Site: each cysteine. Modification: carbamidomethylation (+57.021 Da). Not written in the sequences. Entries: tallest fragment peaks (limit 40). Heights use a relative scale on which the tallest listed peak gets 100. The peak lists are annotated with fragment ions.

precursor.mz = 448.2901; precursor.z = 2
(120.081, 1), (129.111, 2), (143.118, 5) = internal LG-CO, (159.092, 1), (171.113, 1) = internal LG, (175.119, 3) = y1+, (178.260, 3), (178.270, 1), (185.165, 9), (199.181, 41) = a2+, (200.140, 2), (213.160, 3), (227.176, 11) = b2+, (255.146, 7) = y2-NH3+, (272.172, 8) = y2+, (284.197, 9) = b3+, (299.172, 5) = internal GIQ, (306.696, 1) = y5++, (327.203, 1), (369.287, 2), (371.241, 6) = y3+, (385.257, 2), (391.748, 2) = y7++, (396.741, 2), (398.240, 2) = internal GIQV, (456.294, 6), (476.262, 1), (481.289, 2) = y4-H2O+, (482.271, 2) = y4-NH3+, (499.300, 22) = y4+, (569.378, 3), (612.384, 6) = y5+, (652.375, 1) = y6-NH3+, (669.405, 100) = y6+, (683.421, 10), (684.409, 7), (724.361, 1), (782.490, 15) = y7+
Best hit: LLGIQVPR [99%]
Mods: none
Error: +0.6 ppm
Protein match: Acyl-CoA dehydrogenase protein (acd2, Q2K2Z8)
Organism: Rhizobium etli
Precursor neutral mass: 894.566 Da
Order not fixed by the main ion series: none

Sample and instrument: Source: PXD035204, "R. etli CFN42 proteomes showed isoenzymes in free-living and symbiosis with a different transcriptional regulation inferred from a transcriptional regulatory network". The origin of the sample is Rhizobium etli CFN 42. Conditions of this sample: strain: CFN42; material: free-living cells; setting: free-living culture; time: 6 h growth; medium: minimal medium with ammonium chloride and succinate. The digest was prepared with trypsin. Note that the data were acquired on LTQ with HCD fragmentation.